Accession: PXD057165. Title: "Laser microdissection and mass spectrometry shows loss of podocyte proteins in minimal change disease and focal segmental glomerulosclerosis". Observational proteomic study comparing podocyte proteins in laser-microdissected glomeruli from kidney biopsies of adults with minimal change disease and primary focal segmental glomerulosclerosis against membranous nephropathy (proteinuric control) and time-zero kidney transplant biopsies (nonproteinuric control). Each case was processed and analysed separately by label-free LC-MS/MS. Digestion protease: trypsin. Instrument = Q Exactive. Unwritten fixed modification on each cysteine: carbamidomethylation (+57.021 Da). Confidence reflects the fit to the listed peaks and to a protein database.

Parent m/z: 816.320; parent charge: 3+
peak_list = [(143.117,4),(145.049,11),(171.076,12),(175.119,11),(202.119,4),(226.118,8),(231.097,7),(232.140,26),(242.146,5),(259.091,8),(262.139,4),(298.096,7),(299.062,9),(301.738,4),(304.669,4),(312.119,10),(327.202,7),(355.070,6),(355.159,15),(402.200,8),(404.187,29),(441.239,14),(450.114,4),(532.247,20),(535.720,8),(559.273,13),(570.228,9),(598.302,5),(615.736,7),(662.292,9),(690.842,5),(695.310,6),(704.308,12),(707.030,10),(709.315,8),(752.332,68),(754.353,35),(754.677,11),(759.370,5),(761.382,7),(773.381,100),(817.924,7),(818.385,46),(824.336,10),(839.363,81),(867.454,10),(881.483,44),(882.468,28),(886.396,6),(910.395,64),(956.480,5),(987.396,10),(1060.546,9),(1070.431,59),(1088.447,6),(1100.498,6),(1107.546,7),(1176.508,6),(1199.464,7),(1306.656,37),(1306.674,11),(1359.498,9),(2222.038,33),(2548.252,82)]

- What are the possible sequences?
  CHPGTGVDYTCECASGYQGDGR (confidence 0.99)

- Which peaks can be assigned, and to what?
  y1 at 175.12; y2 at 232.14; b2 at 298.10; b7²⁺ at 355.16; y4 at 404.19; y5 at 532.25; y10²⁺ at 535.72; b11-H2O²⁺ at 615.74; y6 at 695.31; b7 at 709.32; y7 at 752.33; b8 at 824.34; y8 at 839.36; y9 at 910.40; b9 at 987.40; y10 at 1070.43; b10 at 1088.45; y11 at 1199.46; y12 at 1359.50

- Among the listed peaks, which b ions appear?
  b2, b7, b8, b9 and b10.